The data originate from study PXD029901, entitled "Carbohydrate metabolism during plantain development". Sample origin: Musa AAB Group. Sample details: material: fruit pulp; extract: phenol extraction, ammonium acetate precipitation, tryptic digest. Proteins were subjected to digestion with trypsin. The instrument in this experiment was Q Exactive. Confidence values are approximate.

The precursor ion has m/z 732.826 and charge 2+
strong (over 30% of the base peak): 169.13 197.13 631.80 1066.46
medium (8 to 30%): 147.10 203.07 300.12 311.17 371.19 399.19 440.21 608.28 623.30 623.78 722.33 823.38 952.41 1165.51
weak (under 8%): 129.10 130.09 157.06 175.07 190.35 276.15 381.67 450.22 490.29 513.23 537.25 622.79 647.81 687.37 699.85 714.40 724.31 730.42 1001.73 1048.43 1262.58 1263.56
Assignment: SDPVNETNASSSEK
Match probability: 99%
Chemical formula: C57H93N17O28; Calculated mass: 1463.6376 Da; Bonds covered: 10 of 13; Precursor neutral mass: 1463.637 Da; Residues whose order the peaks leave open: S1-D2, E13-K14
Peaks accounted for:
| m/z | ion |
|---|---|
| 129.10 | y1-H2O |
| 130.09 | y1-NH3 |
| 169.13 | int. PV-CO |
| 175.07 | a2 |
| 197.13 | int. PV |
| 203.07 | b2 |
| 276.15 | y2 |
| 300.12 | b3 |
| 311.17 | int. PVN |
| 371.19 | a4 |
| 399.19 | b4 |
| 440.21 | int. PVNE |
| 450.22 | y4 |
| 513.23 | b5 |
| 537.25 | y5 |
| 608.28 | y6 |
| 622.79 | y12-H2O++ |
| 631.80 | y12++ |
| 722.33 | y7 |
| 724.31 | precursor-NH3++ |
| 823.38 | y8 |
| 952.41 | y9 |
| 1066.46 | y10 |
| 1262.58 | y12 |